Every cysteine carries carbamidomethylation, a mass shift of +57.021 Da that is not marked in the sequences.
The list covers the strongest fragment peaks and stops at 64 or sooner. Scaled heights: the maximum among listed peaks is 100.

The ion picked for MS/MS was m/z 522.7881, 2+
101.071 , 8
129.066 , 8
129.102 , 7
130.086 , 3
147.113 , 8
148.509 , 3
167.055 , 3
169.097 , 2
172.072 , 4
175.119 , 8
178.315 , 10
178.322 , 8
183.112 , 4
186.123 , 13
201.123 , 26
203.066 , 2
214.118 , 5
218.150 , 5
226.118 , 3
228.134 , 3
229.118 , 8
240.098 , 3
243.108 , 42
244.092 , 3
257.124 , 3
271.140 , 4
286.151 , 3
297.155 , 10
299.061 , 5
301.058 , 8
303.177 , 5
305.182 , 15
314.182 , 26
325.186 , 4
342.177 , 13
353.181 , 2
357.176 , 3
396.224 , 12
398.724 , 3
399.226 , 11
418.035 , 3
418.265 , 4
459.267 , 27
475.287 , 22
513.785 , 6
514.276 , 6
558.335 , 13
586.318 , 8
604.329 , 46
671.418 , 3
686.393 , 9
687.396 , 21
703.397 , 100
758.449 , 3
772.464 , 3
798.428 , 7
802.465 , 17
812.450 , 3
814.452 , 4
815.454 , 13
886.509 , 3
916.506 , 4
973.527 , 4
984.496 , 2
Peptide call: AGNVVEGLSAK, probability 99%
Molecular formula: C44H77N13O16
Monoisotopic mass: 1043.5611 Da
Error: +0.5 ppm
Intensity explained: 64%
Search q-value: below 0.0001
Observed mass: 1043.562 Da
Residues the ladder does not order: none
Interpreted peaks: {"a2": 101.07, "b2": 129.07, "y1-H2O": 129.10, "y1-NH3": 130.09, "y1": 147.11, "int GN": 172.07, "int NV-CO": 186.12, "y2-NH3": 201.12, "int NV": 214.12, "y2": 218.15, "b3": 243.11, "int GNV": 271.14, "y3": 305.18, "a4": 314.18, "b4": 342.18, "int VEGL": 399.23, "y4": 418.27, "y5": 475.29, "precursor-H2O^2": 513.79, "precursor-NH3^2": 514.28, "y6-H2O": 586.32, "y6": 604.33, "y7": 703.40, "y8": 802.47, "y9": 916.51, "y10": 973.53}
Further peaks fit a co-eluting peptide: DLQQVGVQR/2 at m/z 521.79, with y1 175.12, b2 229.12, y2 303.18, b3 357.18, y4 459.27, y5 558.34, y6 686.39, y7 814.45

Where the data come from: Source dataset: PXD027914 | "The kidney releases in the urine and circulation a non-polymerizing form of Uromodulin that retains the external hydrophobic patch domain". Experimental condition: organism: Homo sapiens; method: Orbitrap Fusion Lumos, trypsin digest, EThcD. Digest: trypsin. Precursors were fragmented using HCD.